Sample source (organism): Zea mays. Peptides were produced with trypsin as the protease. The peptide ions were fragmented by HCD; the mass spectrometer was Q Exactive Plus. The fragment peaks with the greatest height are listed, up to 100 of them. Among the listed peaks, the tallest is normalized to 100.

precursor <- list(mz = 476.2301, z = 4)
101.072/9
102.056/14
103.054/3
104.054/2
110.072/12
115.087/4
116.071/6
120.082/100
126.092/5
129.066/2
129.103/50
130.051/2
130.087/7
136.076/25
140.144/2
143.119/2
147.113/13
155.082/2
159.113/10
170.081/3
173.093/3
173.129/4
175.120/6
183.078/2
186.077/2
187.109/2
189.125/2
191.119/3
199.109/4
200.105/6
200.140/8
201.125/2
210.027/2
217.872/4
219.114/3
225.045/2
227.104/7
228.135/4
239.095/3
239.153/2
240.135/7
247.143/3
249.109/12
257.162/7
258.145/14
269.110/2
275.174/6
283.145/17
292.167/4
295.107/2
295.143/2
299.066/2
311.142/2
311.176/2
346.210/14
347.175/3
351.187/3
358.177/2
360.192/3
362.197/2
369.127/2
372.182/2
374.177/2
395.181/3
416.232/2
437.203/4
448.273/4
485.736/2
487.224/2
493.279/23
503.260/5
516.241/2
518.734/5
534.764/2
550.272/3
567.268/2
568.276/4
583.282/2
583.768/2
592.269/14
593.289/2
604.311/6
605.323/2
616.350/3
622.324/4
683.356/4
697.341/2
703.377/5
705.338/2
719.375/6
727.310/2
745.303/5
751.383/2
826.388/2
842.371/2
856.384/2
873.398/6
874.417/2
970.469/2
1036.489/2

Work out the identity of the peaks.
mz,ion
147.113,y1 +K
275.174,y2 +Q
346.210,y3 +A
493.279,y4 +F
247.143,y4²⁺
622.324,y5 +E
719.375,y6 +P
360.192,y6²⁺
311.142,b2 +FY
568.276,b4 +KE
534.764,b8²⁺
592.269,b9²⁺ +D
395.181,b9³⁺
129.103,y1-H2O
130.087,y1-NH3
257.162,y2-H2O
258.145,y2-NH3
604.311,y5-H2O
351.187,y6-H2O²⁺
550.272,b4-H2O
583.768,b9-NH3²⁺
283.145,a2
191.119,int FA-CO
199.109,int PE-CO
200.105,int AQ
219.114,int FA
227.104,int PE
292.167,int YK
347.175,int FAQ
358.177,int KND
374.177,int PEF
487.224,int EKND
516.241,int KEEE
101.072,Q immonium
102.056,E immonium
120.082,F immonium
136.076,Y immonium
605.323,y5-H2O+i

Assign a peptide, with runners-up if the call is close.
FYKEEEKNDPEFAQK
Certainty: 0.99
Not ruled out: nothing close